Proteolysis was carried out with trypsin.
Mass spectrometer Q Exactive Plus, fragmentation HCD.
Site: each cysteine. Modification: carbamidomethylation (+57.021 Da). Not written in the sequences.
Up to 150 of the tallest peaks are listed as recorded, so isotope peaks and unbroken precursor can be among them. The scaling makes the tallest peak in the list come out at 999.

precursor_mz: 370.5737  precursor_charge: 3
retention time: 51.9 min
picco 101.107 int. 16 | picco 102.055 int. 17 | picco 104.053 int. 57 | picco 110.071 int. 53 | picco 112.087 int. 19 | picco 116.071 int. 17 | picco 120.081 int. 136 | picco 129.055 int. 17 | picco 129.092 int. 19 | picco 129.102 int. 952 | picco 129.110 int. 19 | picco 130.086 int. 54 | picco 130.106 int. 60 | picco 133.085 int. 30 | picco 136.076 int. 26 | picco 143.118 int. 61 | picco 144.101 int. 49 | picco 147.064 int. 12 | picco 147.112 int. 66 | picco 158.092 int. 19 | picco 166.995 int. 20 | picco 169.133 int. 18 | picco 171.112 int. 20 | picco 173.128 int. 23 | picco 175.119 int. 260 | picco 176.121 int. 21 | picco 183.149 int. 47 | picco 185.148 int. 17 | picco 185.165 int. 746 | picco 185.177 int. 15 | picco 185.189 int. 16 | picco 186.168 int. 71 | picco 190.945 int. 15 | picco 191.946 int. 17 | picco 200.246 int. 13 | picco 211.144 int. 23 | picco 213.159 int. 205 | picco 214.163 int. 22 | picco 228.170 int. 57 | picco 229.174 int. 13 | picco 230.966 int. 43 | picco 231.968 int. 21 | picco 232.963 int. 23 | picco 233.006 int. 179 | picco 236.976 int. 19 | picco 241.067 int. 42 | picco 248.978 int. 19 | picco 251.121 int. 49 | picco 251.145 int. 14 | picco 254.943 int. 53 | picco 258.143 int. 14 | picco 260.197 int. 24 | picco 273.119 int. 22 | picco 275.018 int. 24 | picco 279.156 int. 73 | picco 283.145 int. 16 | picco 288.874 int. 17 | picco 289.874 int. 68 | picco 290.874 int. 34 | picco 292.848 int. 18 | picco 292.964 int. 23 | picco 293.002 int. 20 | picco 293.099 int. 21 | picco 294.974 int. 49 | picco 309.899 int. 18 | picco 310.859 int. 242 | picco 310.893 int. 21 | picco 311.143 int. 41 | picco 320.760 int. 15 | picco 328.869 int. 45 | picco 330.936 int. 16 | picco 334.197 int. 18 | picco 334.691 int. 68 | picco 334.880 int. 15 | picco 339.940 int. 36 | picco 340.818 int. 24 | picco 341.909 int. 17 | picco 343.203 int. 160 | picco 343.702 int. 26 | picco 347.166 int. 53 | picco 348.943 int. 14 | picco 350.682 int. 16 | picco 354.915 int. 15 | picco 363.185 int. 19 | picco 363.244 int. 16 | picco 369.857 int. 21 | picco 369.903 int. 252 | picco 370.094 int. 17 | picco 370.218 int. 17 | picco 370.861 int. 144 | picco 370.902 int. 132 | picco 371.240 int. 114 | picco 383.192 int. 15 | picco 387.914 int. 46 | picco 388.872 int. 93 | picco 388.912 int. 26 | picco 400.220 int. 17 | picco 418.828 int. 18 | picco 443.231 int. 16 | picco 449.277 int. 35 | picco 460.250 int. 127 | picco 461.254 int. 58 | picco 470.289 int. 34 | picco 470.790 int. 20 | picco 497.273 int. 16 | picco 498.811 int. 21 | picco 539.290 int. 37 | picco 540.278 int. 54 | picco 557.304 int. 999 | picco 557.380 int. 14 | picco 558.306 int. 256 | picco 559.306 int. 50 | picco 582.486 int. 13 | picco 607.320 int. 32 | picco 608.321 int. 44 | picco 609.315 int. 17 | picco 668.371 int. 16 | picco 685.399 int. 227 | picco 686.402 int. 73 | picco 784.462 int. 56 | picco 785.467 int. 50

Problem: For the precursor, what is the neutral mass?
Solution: The expression (m/z − 1.00728) × 3 evaluates to 1108.699 Da.

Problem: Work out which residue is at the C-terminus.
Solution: Arginine, written R.

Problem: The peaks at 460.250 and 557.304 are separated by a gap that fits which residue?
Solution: The step is 97.054; proline (P) has residue mass 97.053 and matches it.

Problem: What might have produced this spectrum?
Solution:
- LVLVKPLGDR | secure, 99%

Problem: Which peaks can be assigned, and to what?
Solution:
175.119,y1
347.166,y3
460.250,y4
557.304,y5
279.156,y5++
685.399,y6
343.203,y6++
784.462,y7
449.277,y8++
498.811,y9++
213.159,b2
158.092,y1-NH3
273.119,y2-NH3
443.231,y4-NH3
539.290,y5-H2O
540.278,y5-NH3
668.371,y6-NH3
334.197,y6-H2O++
334.691,y6-NH3++
185.165,a2
143.118,internal LG-CO
171.112,internal LG
183.149,internal PL-CO
211.144,internal PL
228.170,internal VK
383.192,internal PLGD
101.107,K immonium
112.087,R-NH3 immonium
176.121,y1 isotope
186.168,a2 isotope
214.163,b2 isotope
229.174,internal VK isotope
343.702,y6++ isotope
461.254,y4 isotope
558.306,y5 isotope
559.306,y5 2nd isotope
686.402,y6 isotope
785.467,y7 isotope

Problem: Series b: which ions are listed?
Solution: b2.

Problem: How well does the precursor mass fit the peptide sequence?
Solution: Expected m/z 370.5729; deviation +2.2 ppm.